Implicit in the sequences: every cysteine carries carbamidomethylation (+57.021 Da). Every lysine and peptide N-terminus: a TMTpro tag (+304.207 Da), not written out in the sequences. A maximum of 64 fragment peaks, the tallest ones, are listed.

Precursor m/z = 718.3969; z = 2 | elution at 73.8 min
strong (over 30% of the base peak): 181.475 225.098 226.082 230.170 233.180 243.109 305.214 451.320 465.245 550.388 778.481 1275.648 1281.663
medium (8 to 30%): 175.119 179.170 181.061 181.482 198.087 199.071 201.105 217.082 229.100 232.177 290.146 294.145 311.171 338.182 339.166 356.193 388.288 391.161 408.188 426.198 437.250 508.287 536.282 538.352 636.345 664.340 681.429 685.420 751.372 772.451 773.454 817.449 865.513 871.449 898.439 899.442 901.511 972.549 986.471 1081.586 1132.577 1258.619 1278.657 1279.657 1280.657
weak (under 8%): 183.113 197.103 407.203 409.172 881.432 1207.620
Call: CAQSFSK
Posterior probability: 0.99
Not ruled out: none in contention
Molecular formula: C50[13C]14H104N12[15N]4O18S; Intensity explained: 28%; Cleavages seen: 6 of 6; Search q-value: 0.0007; Peptide ends: one end was not made by the enzyme; Residues the ladder does not order: none
Peaks accounted for: 451.320 y1 | 465.245 b1 | 305.214 intact tag | 664.340 b3 | 536.282 b2 | 538.352 y2 | 751.372 b4 | 437.250 a1 | 772.451 y4 | 636.345 a3 | 685.420 y3 | 508.287 a2 | 898.439 b5

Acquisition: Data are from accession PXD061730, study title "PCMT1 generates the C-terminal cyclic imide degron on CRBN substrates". Species in the dataset: Homo sapiens and Mus musculus. Digestion: trypsin. The fragmentation method was HCD, and the measurements were made on Orbitrap Eclipse.